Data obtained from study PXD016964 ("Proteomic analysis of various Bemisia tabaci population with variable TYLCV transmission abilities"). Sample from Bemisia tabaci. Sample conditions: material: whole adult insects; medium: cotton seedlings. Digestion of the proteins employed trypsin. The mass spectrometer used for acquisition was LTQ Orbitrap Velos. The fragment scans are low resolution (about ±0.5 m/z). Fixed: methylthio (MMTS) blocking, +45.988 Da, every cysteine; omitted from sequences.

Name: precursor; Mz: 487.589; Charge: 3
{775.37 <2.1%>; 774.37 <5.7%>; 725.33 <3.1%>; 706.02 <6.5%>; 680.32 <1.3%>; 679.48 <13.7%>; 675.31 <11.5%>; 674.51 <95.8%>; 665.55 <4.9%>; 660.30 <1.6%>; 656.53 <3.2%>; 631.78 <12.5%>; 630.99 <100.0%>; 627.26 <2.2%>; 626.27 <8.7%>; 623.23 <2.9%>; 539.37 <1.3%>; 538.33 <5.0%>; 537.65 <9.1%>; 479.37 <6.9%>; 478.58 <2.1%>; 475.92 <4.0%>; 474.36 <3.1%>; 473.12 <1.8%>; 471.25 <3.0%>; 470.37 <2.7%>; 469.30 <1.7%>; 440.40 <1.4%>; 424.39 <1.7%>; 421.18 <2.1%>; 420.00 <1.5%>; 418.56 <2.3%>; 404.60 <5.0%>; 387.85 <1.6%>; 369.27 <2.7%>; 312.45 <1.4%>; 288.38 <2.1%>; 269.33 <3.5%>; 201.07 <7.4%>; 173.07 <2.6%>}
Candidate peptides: {"ISWVHLVSDNYK": "99%"}
Mods: none; Chemical formula: C68H101N17O19; Matched intensity: 66%; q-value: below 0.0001; Measured neutral mass: 1459.745 Da; Order not fixed by the main ion series: V4-H5, S8-K12
Fragment assignments: 626.27 (y5); 725.33 (y6); 537.65 (y9++); 630.99 (y10++); 674.51 (y11++); 201.07 (b2); 623.23 (b5); 173.07 (a2); 627.26 (y5 isotope)